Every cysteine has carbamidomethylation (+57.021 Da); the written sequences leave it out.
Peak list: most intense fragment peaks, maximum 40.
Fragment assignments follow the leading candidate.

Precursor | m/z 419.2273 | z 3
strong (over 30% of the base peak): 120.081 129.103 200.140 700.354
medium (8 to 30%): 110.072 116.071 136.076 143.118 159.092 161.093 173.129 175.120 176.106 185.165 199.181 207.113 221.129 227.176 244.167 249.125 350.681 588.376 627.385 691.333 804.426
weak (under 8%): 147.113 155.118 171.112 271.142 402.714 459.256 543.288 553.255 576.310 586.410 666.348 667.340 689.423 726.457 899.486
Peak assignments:
  175.120 y1
  700.354 y6
  350.681 y6 2+
  899.486 y8
  543.288 y9 2+
  171.112 b1
  143.118 a1
  110.072 imm H
  120.081 imm F
  159.092 imm W
Top candidate: (ac)-KWAKPGHFSR - 0.85
Modified residues: acetylation on the N-terminus
Calculated mass: 1254.6622 Da
Error: -1.7 ppm
Backbone bonds with an ion: 4 of 9
Source protein: Photosystem I P700 chlorophyll a apoprotein A1 (AXX17_At2g27420, A0A178VY74)
Residues: 2-11
Taxon: Arabidopsis thaliana
Precursor neutral mass: 1254.660 Da
Stretches of unproven order: A3-K4, P5-S9

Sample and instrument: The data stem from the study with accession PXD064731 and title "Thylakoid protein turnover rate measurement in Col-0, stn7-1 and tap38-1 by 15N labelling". Sample species: Arabidopsis thaliana. Digestion protease: trypsin. How were the spectra acquired? On Orbitrap Exploris 240, using HCD.